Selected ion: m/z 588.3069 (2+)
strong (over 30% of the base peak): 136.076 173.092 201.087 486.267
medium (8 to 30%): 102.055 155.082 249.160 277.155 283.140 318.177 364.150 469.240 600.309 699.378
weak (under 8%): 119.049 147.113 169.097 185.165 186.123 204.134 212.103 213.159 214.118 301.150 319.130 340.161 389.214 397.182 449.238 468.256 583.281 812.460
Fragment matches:
147.113 → y1
204.134 → y2
318.177 → y3
389.214 → y4
486.267 → y5
600.309 → y6
699.378 → y7
812.460 → y8
201.087 → b2
364.150 → b3
186.123 → y2-H2O
301.150 → y3-NH3
469.240 → y5-NH3
583.281 → y6-NH3
173.092 → a2
169.097 → int PA
185.165 → int LV-CO
212.103 → int NP
213.159 → int LV
214.118 → int VN
249.160 → int YL-CO
277.155 → int YL
283.140 → int NPA
340.161 → int PANG
397.182 → int NPAN
102.055 → E immonium
136.076 → Y immonium
Suggested sequence: AEYLVNPANGK, probability 99%
Share of listed intensity explained: 95% | Bonds covered: 9 of 10 | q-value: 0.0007 | Protein's organism: Synechococcus elongatus | Precursor neutral mass: 1174.599 Da | Cleavage: one end was not made by the enzyme | Order taken from the database: A1-E2

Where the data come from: The sample originates from Synechococcus elongatus PCC 7942 = FACHB-805. Conditions of this sample: strain: PCC 7942; material: isolated thylakoid membranes; genotype: wild type; medium: BG11; treatment: growth light (40 µmol photons m-2 s-1); time: 14 days. Proteolytic enzyme: trypsin. Which instrument? Q Exactive.